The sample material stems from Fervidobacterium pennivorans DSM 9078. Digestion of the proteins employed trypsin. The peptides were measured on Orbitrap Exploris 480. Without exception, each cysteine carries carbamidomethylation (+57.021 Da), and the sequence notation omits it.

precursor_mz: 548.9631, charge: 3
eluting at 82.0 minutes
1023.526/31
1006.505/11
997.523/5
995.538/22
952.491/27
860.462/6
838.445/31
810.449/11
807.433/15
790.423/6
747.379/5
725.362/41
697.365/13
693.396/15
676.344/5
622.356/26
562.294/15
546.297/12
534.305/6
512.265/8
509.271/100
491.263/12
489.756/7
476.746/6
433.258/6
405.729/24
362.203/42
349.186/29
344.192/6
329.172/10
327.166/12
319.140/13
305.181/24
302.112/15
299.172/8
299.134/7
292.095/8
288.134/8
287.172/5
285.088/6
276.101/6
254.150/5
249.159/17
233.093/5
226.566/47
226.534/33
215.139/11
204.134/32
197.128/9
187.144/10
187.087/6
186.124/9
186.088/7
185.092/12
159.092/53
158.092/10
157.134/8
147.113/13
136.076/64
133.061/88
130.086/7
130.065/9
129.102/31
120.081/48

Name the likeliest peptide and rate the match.
YIREYLNAIFGTGK
How sure: firm, 99%
Other possibilities: none

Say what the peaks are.
147.113: y1
204.134: y2
305.181: y3
362.203: y4
509.271: y5
622.356: y6
693.396: y7
807.433: y8
433.258: b3
562.294: b4
725.362: b5
838.445: b6
952.491: b7
476.746: b7²⁺
1023.526: b8
512.265: b8²⁺
129.102: y1-H2O
130.086: y1-NH3
186.124: y2-H2O
287.172: y3-H2O
344.192: y4-H2O
491.263: y5-H2O
1006.505: b8-NH3
249.159: a2
534.305: a4
697.365: a5
810.449: a6
158.092: internal NA-CO
186.088: internal NA
299.172: internal LNA
120.081: imm. F
136.076: imm. Y

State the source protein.
CotH protein (Ferpe_1819, H9UEC7), residues 513 to 526.

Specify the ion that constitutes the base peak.
The signal at m/z 509.271 is annotated y5: the last 5 residues (FGTGK), charge 1+.

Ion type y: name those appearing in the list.
y1, y2, y3, y4, y5, y6, y7 and y8.